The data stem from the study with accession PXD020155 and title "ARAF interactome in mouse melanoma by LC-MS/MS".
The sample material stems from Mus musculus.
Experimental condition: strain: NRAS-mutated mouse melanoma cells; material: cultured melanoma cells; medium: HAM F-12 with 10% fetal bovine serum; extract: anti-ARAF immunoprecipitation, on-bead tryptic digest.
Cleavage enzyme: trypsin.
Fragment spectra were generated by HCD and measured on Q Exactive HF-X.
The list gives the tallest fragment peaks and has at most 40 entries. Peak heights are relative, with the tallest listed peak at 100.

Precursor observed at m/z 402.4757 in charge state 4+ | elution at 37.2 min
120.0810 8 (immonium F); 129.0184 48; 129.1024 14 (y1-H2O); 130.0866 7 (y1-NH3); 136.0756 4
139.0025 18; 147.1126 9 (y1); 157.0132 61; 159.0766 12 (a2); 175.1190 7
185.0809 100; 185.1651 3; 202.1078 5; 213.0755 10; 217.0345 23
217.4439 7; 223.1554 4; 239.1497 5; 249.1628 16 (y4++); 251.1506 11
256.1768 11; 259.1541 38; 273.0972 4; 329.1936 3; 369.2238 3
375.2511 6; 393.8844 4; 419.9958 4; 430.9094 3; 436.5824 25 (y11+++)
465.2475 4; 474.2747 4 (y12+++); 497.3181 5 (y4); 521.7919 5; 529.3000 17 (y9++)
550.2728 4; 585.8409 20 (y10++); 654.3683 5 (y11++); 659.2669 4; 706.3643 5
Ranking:
1. DALHLGFAREPRPK: good, 90%
PTMs: none
Formula: C72H115N23O19
Calculated mass: 1605.8740 Da
Precursor error: -0.2 ppm
Bonds covered: 6 of 13
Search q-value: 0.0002
Species: Mus musculus
Order not shown by the fragments: D1-A2, G6-E10, P11-P13